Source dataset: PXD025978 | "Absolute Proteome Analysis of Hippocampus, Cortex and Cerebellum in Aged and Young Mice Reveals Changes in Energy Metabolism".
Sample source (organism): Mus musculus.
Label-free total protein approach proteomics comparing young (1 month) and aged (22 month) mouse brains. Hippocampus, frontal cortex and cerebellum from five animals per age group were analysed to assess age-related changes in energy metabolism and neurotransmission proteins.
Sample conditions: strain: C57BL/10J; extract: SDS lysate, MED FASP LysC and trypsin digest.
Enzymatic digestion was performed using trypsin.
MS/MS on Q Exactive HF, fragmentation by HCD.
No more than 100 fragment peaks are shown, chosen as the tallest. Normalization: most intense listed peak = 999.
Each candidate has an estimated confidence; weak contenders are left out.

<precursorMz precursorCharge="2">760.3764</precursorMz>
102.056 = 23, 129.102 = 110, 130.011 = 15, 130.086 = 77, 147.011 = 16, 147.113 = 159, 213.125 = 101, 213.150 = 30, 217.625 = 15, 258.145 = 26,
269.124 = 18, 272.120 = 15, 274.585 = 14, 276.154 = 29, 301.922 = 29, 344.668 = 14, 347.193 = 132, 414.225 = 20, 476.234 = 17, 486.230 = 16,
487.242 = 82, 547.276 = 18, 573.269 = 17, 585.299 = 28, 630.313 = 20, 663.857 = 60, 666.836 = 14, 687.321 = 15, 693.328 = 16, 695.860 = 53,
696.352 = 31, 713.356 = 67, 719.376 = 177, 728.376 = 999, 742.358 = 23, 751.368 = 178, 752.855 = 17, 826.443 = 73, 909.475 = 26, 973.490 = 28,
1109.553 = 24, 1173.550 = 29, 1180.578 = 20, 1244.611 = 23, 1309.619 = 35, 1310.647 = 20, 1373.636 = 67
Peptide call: EREAVQLM[Oxidation]AEAEK, firm, 99%
Modifications: oxidation on M8 | Monoisotopic mass: 1518.7348 Da | Precursor mass error: +2.3 ppm | Matched intensity: 77% | Cleavages seen: 10 of 12 | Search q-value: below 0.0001 | Protein's organism: Mus musculus | Neutral mass: 1518.738 Da | Order not shown by the fragments: R2-A4
Fragment matches: 728.376 = p-CH4SO 2+ | 751.368 = p-H2O 2+ | 147.113 = y1 | 347.193 = y3 | 129.102 = y1-H2O | 487.242 = b8 2+ | 130.086 = y1-NH3 | 826.443 = b7 | 713.356 = b6 | 1373.636 = b12 | 663.857 = y12-CH4SO 2+ | 695.860 = y12 2+ | 276.154 = y2 | 1173.550 = b10 | 585.299 = b5 | 258.145 = y2-H2O | 909.475 = b8-CH4SO | 1109.553 = b10-CH4SO | 102.056 = a1 | 630.313 = y6-CH4SO | 547.276 = y5 | 269.124 = b2-NH3 | 476.234 = y4 | 486.230 = b4 | 687.321 = b12 2+